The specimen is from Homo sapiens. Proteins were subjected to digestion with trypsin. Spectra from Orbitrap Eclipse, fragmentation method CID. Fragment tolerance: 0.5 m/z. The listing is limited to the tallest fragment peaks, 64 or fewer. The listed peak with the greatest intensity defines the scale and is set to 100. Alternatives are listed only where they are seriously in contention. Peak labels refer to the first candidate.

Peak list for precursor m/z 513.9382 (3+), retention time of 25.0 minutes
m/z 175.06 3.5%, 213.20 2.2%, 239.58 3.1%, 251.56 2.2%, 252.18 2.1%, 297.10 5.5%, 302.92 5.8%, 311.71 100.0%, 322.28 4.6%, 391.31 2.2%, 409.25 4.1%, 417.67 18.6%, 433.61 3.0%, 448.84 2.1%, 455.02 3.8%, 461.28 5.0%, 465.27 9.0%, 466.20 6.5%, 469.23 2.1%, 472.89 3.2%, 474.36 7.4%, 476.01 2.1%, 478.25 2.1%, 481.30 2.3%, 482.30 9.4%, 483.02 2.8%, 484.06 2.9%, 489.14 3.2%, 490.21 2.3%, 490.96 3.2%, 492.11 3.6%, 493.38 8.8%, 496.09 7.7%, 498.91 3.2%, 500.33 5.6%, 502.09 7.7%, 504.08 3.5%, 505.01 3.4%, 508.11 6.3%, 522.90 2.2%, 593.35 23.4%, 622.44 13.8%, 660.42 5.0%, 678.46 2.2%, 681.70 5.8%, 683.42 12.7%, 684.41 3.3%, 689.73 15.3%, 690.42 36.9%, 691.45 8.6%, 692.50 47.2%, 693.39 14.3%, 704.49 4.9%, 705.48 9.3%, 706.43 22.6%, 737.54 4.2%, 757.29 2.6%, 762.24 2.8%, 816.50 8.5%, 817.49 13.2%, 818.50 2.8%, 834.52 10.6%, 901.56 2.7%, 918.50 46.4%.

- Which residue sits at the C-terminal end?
  Arginine (R).

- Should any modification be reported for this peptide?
  Yes, the peptide has a TMTpro tag on the N-terminus and carbamidomethylation on C1.

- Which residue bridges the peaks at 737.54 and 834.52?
  Gap: 96.98 | Match: proline (P) | Residue mass: 97.05

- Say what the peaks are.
  - 175.06: y1
- 311.71: y5(2+)
- 417.67: y7(2+)
- 461.28: y3-NH3
- 465.27: b1
- 474.36: y8(2+)
- 478.25: y3
- 593.35: b2
- 622.44: y5
- 678.46: a3
- 683.42: b9(2+)
- 706.43: b3
- 737.54: y6
- 816.50: y7-H2O
- 834.52: y7
- 918.50: b5

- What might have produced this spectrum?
  [TMTpro]-C[Carbamidomethyl]QLPDGSFRR, probability 99%

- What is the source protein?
  U5 small nuclear ribonucleoprotein 200 kDa helicase (SNRNP200, O75643), residues 428 to 437.

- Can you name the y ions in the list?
  y1, y3, y5, y6, y7 and y8.

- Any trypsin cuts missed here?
  1 missed, following R9.

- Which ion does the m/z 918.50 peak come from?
  The ion b5 gives the peak at m/z 918.50; it corresponds to the first 5 residues (CQLPD), charge 1+.